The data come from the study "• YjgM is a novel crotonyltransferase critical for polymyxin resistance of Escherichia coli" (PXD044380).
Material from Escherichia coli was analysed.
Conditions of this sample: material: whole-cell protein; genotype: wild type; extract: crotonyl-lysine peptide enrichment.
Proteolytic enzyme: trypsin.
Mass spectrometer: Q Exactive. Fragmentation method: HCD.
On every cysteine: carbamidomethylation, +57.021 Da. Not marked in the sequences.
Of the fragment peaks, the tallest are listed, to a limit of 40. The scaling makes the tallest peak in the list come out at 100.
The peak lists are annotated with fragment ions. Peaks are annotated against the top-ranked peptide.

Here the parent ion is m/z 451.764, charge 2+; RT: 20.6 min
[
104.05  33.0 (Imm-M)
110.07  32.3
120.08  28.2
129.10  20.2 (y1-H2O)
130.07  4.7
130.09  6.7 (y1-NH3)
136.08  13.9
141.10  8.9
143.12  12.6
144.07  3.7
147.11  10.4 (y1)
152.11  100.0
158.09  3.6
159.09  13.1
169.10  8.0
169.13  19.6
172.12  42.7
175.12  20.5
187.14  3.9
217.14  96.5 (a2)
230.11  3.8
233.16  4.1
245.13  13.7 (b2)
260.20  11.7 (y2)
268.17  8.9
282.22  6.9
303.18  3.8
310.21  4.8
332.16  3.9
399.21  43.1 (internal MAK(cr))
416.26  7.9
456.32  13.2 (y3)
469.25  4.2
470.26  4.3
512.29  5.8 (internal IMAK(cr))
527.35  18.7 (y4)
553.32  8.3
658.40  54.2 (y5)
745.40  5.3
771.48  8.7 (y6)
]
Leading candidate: MIMAK(cr)LK [0.99]
Chemical formula: C41H75N9O9S2
Calculated mass: 901.5129 Da
Share of listed intensity explained: 47%
Backbone bonds with an ion: 6 of 6
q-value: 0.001
Organism: Escherichia coli
Measured neutral mass: 901.513 Da